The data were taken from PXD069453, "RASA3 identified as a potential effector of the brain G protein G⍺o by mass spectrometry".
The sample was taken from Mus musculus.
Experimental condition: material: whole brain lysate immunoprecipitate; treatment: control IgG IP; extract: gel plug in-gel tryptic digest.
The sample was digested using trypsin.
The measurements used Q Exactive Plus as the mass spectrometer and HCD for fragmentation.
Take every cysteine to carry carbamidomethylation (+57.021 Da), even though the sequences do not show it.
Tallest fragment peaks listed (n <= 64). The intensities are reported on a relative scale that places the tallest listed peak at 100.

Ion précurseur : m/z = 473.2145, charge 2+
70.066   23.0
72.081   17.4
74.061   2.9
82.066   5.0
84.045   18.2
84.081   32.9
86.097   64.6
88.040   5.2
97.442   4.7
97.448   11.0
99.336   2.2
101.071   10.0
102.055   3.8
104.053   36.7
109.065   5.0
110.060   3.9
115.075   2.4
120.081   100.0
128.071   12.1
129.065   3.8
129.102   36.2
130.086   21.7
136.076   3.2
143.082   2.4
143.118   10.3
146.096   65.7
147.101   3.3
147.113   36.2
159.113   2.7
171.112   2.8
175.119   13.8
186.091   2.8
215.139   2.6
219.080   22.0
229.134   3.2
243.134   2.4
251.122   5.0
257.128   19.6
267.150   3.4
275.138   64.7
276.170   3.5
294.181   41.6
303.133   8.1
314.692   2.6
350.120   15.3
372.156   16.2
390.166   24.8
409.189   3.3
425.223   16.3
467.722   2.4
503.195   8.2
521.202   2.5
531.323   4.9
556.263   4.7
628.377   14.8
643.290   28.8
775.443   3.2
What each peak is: 147.11 [y1+ +K], 294.18 [y2+ +F], 425.22 [y3+ +M], 556.26 [y4+ +M], 643.29 [y5+ +S], 303.13 [b2+ +[+26.0157]-EF], 390.17 [b3+ +S], 521.20 [b4+ +M], 129.10 [y1-H2O+], 130.09 [y1-NH3+], 276.17 [y2-H2O+], 372.16 [b3-H2O+], 503.20 [b4-H2O+], 128.07 [a1+], 275.14 [a2+], 219.08 [int. SM], 350.12 [int. SMM], 84.05 [immonium E-H2O], 84.08 [immonium K-NH3], 102.06 [immonium E], 104.05 [immonium M], 120.08 [immonium F]
Proposed peptide: [+26.0157]-EFSMMFK
Certainty: 0.85
Could also be: something unlisted (prob. 0.15)
Theoretical neutral mass: 944.4136 Da
Precursor mass error: +0.9 ppm
Bonds covered: 5 of 6
Taxon: Mus musculus
Precursor neutral mass: 944.414 Da